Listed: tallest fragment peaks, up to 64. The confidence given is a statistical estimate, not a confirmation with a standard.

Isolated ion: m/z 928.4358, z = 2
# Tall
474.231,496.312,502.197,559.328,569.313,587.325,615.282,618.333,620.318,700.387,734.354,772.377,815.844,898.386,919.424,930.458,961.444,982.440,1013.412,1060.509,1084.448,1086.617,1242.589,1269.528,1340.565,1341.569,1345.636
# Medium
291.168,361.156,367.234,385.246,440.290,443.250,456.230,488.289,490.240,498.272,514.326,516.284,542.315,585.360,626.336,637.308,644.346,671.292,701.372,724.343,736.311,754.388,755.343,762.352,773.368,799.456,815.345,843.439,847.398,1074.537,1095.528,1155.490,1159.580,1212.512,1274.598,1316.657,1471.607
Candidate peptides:
* LLGTMAGGAADC[+71.0371]SFWER [99%]
PTMs: propionamide on C12; Molecular formula: C80H122N22O25S2; Theoretical neutral mass: 1854.8393 Da; Share of listed intensity explained: 46%; Bonds covered: 12 of 16; Protein's organism: Homo sapiens; Specificity: one end was not made by the enzyme; Stretches of unproven order: G3-T4, W15-R17
Identified fragments:
y(3): 490.240
y(4): 637.308
y(5): 724.343
y(6): 898.386
y(7): 1013.412
y(8): 1084.448
y(9): 1155.490
y(10): 1212.512
y(11): 1269.528
y(12): 1340.565
y(13): 1471.607
y(13)++: 736.311
y(15)++: 815.345
b(4): 385.246
b(5): 516.284
b(6): 587.325
b(7): 644.346
b(8): 701.372
b(10): 843.439
b(4)-H2O: 367.234
b(5)-H2O: 498.272
b(6)-H2O: 569.313
b(7)-H2O: 626.336
b(9)-H2O: 754.388
a(5): 488.289
a(6): 559.328
prec-H2O++: 919.424
int(GTMA): 361.156
y(15)++ isotope: 815.844
y(12) isotope: 1341.569

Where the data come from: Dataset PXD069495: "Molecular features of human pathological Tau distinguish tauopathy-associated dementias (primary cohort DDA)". Organism(s): Homo sapiens. The enzyme used for digestion was trypsin. Measured on timsTOF Pro.